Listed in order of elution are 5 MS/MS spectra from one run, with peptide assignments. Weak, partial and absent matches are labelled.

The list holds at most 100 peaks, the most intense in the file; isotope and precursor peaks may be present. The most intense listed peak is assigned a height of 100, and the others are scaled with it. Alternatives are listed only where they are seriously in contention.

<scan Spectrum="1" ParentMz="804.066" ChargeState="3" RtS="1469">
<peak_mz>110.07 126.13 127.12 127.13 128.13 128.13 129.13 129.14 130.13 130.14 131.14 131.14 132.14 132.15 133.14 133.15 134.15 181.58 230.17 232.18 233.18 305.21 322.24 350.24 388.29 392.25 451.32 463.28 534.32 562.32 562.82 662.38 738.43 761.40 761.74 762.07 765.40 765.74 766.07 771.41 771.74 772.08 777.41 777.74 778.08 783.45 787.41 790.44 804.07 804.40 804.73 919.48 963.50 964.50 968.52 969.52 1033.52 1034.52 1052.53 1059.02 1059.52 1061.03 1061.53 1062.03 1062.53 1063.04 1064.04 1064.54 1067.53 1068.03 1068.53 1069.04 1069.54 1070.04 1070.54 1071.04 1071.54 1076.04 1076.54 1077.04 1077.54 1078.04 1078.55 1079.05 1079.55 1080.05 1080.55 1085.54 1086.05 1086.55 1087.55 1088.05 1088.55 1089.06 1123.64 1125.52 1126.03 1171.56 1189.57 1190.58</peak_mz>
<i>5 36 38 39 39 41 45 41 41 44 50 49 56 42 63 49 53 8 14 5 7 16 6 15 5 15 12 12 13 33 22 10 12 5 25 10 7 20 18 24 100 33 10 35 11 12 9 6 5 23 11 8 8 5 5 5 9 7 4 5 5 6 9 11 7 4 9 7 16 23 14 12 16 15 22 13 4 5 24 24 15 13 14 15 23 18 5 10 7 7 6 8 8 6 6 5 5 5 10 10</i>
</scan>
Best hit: [+304.2071]-SAAQQENSS[+79.9663]PSRGSSTK[+304.2071] (very high)
Monoisotopic mass: 2409.1782 Da | Bonds covered: 10 of 16 | Species: Mus musculus | Observed mass: 2409.176 Da | Stretches of unproven order: S8-S9, P10-R12, G13-T16
Interpreted peaks:
mz,ion
126.13,reporter
127.12,reporter
127.13,reporter
128.13,reporter
128.13,reporter
129.13,reporter
129.14,reporter
130.13,reporter
130.14,reporter
131.14,reporter
131.14,reporter
132.14,reporter
132.15,reporter
133.14,reporter
133.15,reporter
134.15,reporter
305.21,whole tag
392.25,b1
451.32,y1
463.28,b2
534.32,b3
562.32,y8(2+)
562.82,y8(2+)+i
662.38,b4
771.41,parent-H3PO4(3+)
783.45,y5
790.44,b5
804.07,parent(3+)
919.48,b6
1033.52,b7
1034.52,b7+i
1123.64,y8
1189.57,b9-H3PO4
1190.58,b9-H3PO4+i

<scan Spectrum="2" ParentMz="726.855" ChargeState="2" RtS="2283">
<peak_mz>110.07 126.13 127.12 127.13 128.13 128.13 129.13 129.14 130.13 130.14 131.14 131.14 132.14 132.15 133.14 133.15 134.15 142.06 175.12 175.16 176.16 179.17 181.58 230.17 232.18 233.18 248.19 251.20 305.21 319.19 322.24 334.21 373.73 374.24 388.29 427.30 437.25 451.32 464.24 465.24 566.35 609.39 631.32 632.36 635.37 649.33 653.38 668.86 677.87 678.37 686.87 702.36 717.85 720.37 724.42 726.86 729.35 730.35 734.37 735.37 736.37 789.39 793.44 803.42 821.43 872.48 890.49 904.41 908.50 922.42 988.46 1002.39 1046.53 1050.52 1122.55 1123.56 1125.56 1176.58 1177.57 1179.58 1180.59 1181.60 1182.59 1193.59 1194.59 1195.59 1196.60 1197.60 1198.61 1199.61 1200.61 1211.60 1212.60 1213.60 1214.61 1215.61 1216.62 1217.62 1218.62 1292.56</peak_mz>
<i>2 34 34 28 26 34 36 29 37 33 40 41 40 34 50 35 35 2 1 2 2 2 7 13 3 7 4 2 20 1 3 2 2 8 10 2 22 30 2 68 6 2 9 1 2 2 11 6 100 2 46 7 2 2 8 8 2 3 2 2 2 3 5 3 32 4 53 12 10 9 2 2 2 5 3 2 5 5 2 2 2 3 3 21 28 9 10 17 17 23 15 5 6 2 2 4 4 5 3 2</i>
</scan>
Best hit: [+304.2071]-C[+57.0215]PS[+79.9663]ASDK[+304.2071] (high); else [+304.2071]-C[+57.0215]PSAS[+79.9663]DK[+304.2071] (very low)
The peaks do not settle the modification site.
Monoisotopic mass: 1451.6977 Da | Bonds covered: 5 of 6 | Species: Mus musculus | Observed mass: 1451.695 Da | Stretches of unproven order: P2-S3
Interpreted peaks for the first candidate:
mz,ion
126.13,reporter
127.12,reporter
127.13,reporter
128.13,reporter
128.13,reporter
129.13,reporter
129.14,reporter
130.13,reporter
130.14,reporter
131.14,reporter
131.14,reporter
132.14,reporter
132.15,reporter
133.14,reporter
133.15,reporter
134.15,reporter
305.21,whole tag
437.25,a1
451.32,y1
465.24,b1
566.35,y2
631.32,b3-H3PO4
635.37,y3-H2O
653.38,y3
677.87,parent-H3PO4(2+)
678.37,parent-H3PO4(2+)+i
702.36,b4-H3PO4
717.85,parent-H2O(2+)
724.42,y4
726.86,parent(2+)
789.39,b5-H3PO4
793.44,y5-H3PO4
890.49,y6-H3PO4
904.41,b6-H3PO4
988.46,y6
1002.39,b6

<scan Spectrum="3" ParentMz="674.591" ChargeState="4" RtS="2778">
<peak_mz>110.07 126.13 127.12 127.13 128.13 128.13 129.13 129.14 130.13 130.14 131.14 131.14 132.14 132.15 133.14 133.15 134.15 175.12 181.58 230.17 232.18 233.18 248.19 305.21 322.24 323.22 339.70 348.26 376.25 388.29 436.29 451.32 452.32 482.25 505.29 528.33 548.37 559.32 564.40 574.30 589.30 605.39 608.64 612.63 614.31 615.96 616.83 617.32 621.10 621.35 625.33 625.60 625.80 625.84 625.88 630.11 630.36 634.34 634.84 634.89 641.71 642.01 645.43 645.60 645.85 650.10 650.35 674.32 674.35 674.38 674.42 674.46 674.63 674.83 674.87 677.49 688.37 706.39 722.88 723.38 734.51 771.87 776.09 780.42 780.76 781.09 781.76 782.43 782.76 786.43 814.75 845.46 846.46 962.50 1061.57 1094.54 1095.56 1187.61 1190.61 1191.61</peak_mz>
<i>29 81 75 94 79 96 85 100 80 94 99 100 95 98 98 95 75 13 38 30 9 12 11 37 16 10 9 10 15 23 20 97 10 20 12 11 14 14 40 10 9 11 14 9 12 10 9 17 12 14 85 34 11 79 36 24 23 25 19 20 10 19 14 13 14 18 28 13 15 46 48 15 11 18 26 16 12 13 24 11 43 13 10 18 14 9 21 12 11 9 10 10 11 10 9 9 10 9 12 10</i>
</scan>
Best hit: [+304.2071]-AEATTRS[+79.9663]RESS[+79.9663]PSHGLLK[+304.2071] (very low); else [+304.2071]-AEAT[+79.9663]TRSRESS[+79.9663]PSHGLLK[+304.2071] (very low); else [+304.2071]-AEATTRSRES[+79.9663]S[+79.9663]PSHGLLK[+304.2071] (very low); else [+304.2071]-AEATT[+79.9663]RSRESS[+79.9663]PSHGLLK[+304.2071] (very low)
The peaks do not settle the modification site.
Species: Mus musculus | Observed mass: 2694.335 Da
Interpreted peaks for the first candidate:
mz,ion
110.07,imm(H)
126.13,reporter
127.12,reporter
127.13,reporter
128.13,reporter
128.13,reporter
129.13,reporter
129.14,reporter
130.13,reporter
130.14,reporter
131.14,reporter
131.14,reporter
132.14,reporter
132.15,reporter
133.14,reporter
133.15,reporter
134.15,reporter
305.21,whole tag
348.26,a1
376.25,b1
436.29,y5(2+)
451.32,y1
452.32,y1+i
505.29,b2
528.33,y7(2+)
564.40,y2
650.10,parent-H3PO4(4+)
650.35,parent-H3PO4(4+)+i
677.49,y3
688.37,b10-H3PO4(2+)
734.51,y4
771.87,b11-H3PO4(2+)

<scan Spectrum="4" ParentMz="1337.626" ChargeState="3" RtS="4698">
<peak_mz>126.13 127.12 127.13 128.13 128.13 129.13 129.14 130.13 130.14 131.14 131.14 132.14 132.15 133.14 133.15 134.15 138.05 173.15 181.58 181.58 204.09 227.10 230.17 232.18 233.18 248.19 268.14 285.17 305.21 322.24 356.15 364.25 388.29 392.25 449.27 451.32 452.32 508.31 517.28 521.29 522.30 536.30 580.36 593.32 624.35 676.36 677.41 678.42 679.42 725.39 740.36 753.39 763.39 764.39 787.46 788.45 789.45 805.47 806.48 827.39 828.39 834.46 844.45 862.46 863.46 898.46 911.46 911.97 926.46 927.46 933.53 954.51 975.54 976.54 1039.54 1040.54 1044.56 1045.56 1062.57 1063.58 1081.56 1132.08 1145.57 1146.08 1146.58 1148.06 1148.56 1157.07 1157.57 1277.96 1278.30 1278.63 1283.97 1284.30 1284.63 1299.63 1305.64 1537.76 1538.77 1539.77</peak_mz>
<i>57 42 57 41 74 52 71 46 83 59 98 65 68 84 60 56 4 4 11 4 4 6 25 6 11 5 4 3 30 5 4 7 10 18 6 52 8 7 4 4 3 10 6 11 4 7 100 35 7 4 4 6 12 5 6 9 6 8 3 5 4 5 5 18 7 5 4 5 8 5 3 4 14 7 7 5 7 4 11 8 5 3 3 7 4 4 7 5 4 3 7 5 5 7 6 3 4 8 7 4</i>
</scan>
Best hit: [+304.2071]-SGSGM[+15.9949]SVISSSSVDQRLPEEPSS[+79.9663]EDEQQPEK[+304.2071] (moderate); else [+304.2071]-SGSGM[+15.9949]SVISSSSVDQRLPEEPS[+79.9663]SEDEQQPEK[+304.2071] (very low)
The peaks do not settle the modification site.
Species: Mus musculus | Observed mass: 4009.856 Da
Interpreted peaks for the first candidate:
mz,ion
126.13,reporter
127.12,reporter
127.13,reporter
128.13,reporter
128.13,reporter
129.13,reporter
129.14,reporter
130.13,reporter
130.14,reporter
131.14,reporter
131.14,reporter
132.14,reporter
132.15,reporter
133.14,reporter
133.15,reporter
134.15,reporter
227.10,int(PE)
285.17,int(QR)
305.21,whole tag
356.15,int(PEE)
364.25,a1
392.25,b1
449.27,b2
451.32,y1
452.32,y1+i
508.31,a3
536.30,b3
580.36,y2
593.32,b4
676.36,b5-CH4SO
677.41,y3
678.42,y3+i
679.42,y3+2i
740.36,b5
763.39,b6-CH4SO
764.39,b6-CH4SO+i
787.46,y4-H2O
788.45,y4-NH3
789.45,y4-NH3+i
805.47,y4
806.48,y4+i
827.39,b6
828.39,b6+i
862.46,b7-CH4SO
863.46,b7-CH4SO+i
898.46,a7
926.46,b7
927.46,b7+i
933.53,y5
975.54,b8-CH4SO
976.54,b8-CH4SO+i
1039.54,b8
1040.54,b8+i
1044.56,y6-H2O
1045.56,y6-H2O+i
1062.57,y6
1063.58,y6+i
1537.76,b14-CH4SO
1538.77,b14-CH4SO+i
1539.77,b14-CH4SO+2i

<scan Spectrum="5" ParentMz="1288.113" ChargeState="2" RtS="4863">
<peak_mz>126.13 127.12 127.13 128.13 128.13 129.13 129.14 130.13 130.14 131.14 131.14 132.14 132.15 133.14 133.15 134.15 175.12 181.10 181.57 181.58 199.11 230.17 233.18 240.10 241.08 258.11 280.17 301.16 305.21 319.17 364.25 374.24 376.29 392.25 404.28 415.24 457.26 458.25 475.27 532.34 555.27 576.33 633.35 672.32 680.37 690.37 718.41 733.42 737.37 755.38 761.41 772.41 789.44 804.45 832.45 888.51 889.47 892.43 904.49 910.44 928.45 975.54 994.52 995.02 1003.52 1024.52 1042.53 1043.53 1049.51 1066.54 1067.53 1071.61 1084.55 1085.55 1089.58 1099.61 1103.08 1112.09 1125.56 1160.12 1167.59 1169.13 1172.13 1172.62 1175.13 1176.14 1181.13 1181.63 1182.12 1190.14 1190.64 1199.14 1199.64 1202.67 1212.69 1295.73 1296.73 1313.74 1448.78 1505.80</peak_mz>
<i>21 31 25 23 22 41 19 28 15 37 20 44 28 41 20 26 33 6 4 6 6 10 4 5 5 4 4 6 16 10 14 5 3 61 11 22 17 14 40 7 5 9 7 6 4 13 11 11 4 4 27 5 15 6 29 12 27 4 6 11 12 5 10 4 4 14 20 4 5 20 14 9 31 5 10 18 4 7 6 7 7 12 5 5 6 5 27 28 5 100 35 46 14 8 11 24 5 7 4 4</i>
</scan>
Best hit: [+304.2071]-SPSGGAAGPLLT[+79.9663]PSQS[+79.9663]LDGSRR (moderate); else [+304.2071]-SPSGGAAGPLLTPS[+79.9663]QS[+79.9663]LDGSRR (very low); else [+304.2071]-SPSGGAAGPLLT[+79.9663]PS[+79.9663]QSLDGSRR (very low)
The peaks do not settle the modification site.
Species: Mus musculus | Observed mass: 2574.211 Da
Interpreted peaks for the first candidate:
mz,ion
126.13,reporter
127.12,reporter
127.13,reporter
128.13,reporter
128.13,reporter
129.13,reporter
129.14,reporter
130.13,reporter
130.14,reporter
131.14,reporter
131.14,reporter
132.14,reporter
132.15,reporter
133.14,reporter
133.15,reporter
134.15,reporter
175.12,y1
301.16,int(GSR)
305.21,whole tag
364.25,a1
392.25,b1
457.26,y4-H2O
458.25,y4-NH3
475.27,y4
576.33,b3
633.35,b4
690.37,b5
733.42,a6
761.41,b6
772.41,y7-H3PO4
804.45,a7
832.45,b7
889.47,b8
1071.61,a10
1084.55,y10-H3PO4
1085.55,y10-H3PO4+i
1099.61,b10
1212.69,b11
1295.73,b12-H3PO4
1296.73,b12-H3PO4+i

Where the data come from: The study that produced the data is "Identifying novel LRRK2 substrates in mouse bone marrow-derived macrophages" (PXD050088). Taxon: Mus musculus. Experimental condition: material: bone marrow-derived macrophages. Digestion enzyme: trypsin. Data were collected with HCD fragmentation on Orbitrap Eclipse.